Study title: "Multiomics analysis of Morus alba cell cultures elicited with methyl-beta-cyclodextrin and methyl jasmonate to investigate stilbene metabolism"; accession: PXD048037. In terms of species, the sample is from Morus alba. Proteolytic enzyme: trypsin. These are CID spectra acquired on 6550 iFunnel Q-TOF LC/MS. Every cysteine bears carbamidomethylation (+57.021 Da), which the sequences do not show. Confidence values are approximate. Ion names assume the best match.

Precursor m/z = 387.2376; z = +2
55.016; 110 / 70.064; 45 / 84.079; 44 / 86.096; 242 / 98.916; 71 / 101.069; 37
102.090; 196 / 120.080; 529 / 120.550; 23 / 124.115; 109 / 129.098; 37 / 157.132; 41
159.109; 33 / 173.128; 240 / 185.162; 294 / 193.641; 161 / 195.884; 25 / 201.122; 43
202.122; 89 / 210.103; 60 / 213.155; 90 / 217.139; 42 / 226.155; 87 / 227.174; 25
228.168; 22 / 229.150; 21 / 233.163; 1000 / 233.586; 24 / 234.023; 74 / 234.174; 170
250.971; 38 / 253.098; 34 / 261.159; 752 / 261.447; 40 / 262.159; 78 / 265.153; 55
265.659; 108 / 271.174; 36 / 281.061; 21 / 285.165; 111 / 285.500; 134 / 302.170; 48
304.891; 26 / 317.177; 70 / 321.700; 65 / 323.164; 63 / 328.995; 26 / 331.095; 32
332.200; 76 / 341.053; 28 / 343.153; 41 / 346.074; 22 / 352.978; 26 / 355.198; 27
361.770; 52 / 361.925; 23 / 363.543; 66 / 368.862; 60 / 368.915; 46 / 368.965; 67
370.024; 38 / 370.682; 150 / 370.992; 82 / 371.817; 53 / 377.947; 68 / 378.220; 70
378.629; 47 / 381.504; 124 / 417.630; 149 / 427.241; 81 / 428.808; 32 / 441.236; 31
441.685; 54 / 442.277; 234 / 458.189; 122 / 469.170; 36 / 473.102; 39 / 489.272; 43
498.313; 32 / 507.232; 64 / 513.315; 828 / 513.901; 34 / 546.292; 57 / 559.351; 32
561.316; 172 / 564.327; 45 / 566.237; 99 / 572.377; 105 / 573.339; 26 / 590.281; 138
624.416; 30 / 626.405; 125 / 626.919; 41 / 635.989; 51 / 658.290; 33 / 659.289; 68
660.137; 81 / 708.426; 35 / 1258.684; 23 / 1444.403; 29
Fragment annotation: 70.064 = imm. P; 86.096 = imm. L/I; 120.080 = imm. F; 233.163 = a2; 261.159 = b2; 285.165 = internal AGR; 332.200 = b3; 442.277 = y4; 513.315 = y5; 626.405 = y6
Interpretation: FLAGRPL - uncertain, 60% or something unlisted - uncertain, 40%
Measured neutral mass: 772.461 Da